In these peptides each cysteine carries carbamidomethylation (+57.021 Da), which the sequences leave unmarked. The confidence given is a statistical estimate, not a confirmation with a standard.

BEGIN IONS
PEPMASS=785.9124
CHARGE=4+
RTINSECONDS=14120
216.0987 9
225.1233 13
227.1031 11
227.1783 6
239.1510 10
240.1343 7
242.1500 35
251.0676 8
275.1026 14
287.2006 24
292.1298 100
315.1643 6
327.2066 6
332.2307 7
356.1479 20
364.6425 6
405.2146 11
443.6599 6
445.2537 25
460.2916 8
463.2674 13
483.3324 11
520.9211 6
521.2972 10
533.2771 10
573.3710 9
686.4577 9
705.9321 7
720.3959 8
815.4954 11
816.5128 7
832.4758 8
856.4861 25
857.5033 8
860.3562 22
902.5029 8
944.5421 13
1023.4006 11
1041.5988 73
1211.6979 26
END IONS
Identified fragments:
y(3): 332.2307
y(4): 460.2916
y(5): 573.3710
y(6): 686.4577
y(7): 815.4954
y(8): 944.5421
y(9): 1041.5988
y(9)++: 521.2972
y(11): 1211.6979
b(2): 292.1298
b(3): 405.2146
b(4): 533.2771
b(2)-NH3: 275.1026
int. QS: 216.0987
int. PE: 227.1031
int. LI: 227.1783
int. QL: 242.1500
int. PEE: 356.1479
int. LIQK: 483.3324
Leading candidate: YQLQSQENFEAFMKAIGLPEELIQKGK at M+1, 90%
Modified residues: none
Elemental formula: C142H223N35O43S
Theoretical neutral mass: 3138.6060 Da
Matched intensity: 62%
Backbone bonds with an ion: 11 of 26
Protein match: Fatty acid-binding protein, liver (FABP1, P07148)
Order taken from the database: Y1-Q2, S5-I16, G17-L18, K25-K27

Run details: Sampled organism(s): Homo sapiens. The digestion used trypsin. Spectra were acquired by HCD fragmentation.